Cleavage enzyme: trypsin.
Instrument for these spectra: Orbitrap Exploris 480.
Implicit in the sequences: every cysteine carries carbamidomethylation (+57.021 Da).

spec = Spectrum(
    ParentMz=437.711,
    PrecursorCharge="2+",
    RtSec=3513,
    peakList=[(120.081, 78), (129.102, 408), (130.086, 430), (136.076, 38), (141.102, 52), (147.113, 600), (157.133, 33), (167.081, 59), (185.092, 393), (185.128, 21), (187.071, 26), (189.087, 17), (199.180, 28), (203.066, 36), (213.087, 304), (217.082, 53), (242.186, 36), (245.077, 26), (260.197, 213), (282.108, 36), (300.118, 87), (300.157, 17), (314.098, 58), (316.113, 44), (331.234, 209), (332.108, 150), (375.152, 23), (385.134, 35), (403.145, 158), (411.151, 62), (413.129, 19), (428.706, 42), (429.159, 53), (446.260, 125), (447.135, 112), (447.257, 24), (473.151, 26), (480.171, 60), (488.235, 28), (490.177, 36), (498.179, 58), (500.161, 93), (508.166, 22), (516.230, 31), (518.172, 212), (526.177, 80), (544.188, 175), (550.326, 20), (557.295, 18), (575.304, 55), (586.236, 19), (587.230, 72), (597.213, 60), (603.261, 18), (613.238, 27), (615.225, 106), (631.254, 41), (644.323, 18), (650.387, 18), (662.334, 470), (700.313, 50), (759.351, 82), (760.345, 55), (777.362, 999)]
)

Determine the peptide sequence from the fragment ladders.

The uncharged mass of the precursor at m/z 437.711 (2+) is 873.407 Da.

Stepping through the y ions from the C-terminus, beginning from water plus a proton (19.018):
y1 147.113: +128.095 = K
y2 260.197: +113.084 = L/I
y3 331.234: +71.037 = A
y4 446.260: +115.026 = D
y5 575.304: +129.044 = E
y6 662.334: +87.030 = S
y7 777.362: +115.028 = D
Last y ion to whole peptide (MH+): 97.05 = P

The b series is read from the N-terminus and starts from a proton (1.007):
b2 213.087: +212.080 = a mass that would fit D + P
b3 300.118: +87.031 = S
b4 429.159: +129.041 = E
b5 544.188: +115.029 = D
b6 615.225: +71.037 = A
The gap from the last b ion to the whole peptide (MH+, less water) is 241.18, which corresponds to a mass that would fit K + L/I

The peptide PDSEDALK is the match, with a theoretical mass of 873.408 Da. Caveat: nothing in these steps tells L from I.

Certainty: 0.99
Identified fragments: 129.102 -> y_1-H2O, 130.086 -> y_1-NH3, 147.113 -> y_1, 157.133 -> internal-AL-CO, 185.092 -> a_2, 185.128 -> internal-AL, 187.071 -> internal-DA, 189.087 -> internal-SE-CO, 203.066 -> internal-DS, 213.087 -> b_2, 217.082 -> internal-SE, 242.186 -> y_2-H2O, 245.077 -> internal-ED, 260.197 -> y_2, 282.108 -> b_3-H2O, 300.118 -> b_3, 300.157 -> internal-DAL, 314.098 -> internal-DSE-H2O, 316.113 -> internal-EDA, 331.234 -> y_3, 332.108 -> internal-DSE, 403.145 -> internal-SEDA, 411.151 -> b_4-H2O, 428.706 -> parent-H2O(2+), 429.159 -> b_4, 446.260 -> y_4, 447.135 -> internal-DSED, 526.177 -> b_5-H2O, 544.188 -> b_5, 557.295 -> y_5-H2O, 575.304 -> y_5, 587.230 -> a_6, 597.213 -> b_6-H2O, 615.225 -> b_6, 644.323 -> y_6-H2O, 662.334 -> y_6, 759.351 -> y_7-H2O, 777.362 -> y_7